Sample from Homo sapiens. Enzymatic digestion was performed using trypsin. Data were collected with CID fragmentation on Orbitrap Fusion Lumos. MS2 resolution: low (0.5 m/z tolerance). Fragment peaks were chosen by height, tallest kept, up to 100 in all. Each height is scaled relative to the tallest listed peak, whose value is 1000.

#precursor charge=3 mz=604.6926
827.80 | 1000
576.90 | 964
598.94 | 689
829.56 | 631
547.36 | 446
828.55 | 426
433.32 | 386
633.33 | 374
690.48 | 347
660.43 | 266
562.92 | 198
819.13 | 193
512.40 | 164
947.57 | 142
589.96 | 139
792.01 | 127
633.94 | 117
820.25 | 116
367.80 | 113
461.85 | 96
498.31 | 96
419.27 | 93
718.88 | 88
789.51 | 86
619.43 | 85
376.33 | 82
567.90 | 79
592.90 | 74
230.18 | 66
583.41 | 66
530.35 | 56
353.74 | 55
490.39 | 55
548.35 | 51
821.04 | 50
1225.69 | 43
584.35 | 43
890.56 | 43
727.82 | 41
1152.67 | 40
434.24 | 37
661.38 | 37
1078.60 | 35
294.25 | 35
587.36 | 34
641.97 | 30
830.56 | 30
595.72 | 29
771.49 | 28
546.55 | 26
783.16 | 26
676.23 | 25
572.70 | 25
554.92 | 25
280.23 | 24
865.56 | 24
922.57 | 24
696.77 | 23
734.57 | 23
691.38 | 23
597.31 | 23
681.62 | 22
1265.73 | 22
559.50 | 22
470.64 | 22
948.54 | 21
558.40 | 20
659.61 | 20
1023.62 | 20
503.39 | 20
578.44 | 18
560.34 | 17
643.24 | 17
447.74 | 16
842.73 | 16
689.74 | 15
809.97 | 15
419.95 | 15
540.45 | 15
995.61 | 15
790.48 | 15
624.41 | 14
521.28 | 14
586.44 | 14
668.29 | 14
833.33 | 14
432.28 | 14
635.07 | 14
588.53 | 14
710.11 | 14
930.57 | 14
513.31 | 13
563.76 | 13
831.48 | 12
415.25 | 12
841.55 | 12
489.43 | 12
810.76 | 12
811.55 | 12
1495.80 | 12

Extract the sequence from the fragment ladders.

Precursor: m/z 604.6926; charge: 3+; neutral mass: 1811.056 Da.

y series, reading in from the C-terminus, initial value water plus a proton (19.018):
y1 376.33: +357.31 = K(+229.16)
y2 433.32: +56.99 = G
y3 547.36: +114.04 = N
y4 660.43: +113.07 = L/I
y5 789.51: +129.08 = E
y6 890.56: +101.05 = T
y7 947.57: +57.01 = G
y8 1078.60: +131.03 = M
y9 1225.69: +147.09 = F
Gap from the last y ion to MH+: 586.37 = K(+229.16) with the terminal +229.16

b fragments, read from the N-terminus, starting with one proton (1.007):
b1 587.36: +586.35 = K(+229.16) with the terminal +229.16
b2 734.57: +147.21 = F
b3 865.56: +130.99 = M
b4 922.57: +57.01 = G
b5 1023.62: +101.05 = T
b6 1152.67: +129.05 = E
b7 1265.73: +113.06 = L/I
From the final b ion to the full peptide (MH+, water subtracted): 528.32 = unidentified residues

Answer: the peptide is (tmt)-K(tmt)FMGTELNGK(tmt), with calculated mass 1811.058 Da. The masses do not tell L from I, so that choice is not read from the ladders.

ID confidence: 99%
Fragment matches: b1²⁺ (294.25), b2²⁺ (367.80), y1 (376.33), y2 (433.32), y2+i (434.24), b4²⁺ (461.85), b5²⁺ (512.40), y3-NH3 (530.35), y3 (547.36), y3+i (548.35), a1 (559.50), b6-H2O²⁺ (567.90), b6²⁺ (576.90), b1 (587.36), b1+i (588.53), prec-H2O³⁺ (598.94), b7²⁺ (633.33), y4 (660.43), y4+i (661.38), b8²⁺ (690.48), b9²⁺ (718.88), b2 (734.57), y5-H2O (771.49), y5 (789.51), y5+i (790.48), b3 (865.56), y6 (890.56), b4 (922.57), y7 (947.57), y7+i (948.54), b5 (1023.62), y8 (1078.60), b6 (1152.67), y9 (1225.69), b7 (1265.73)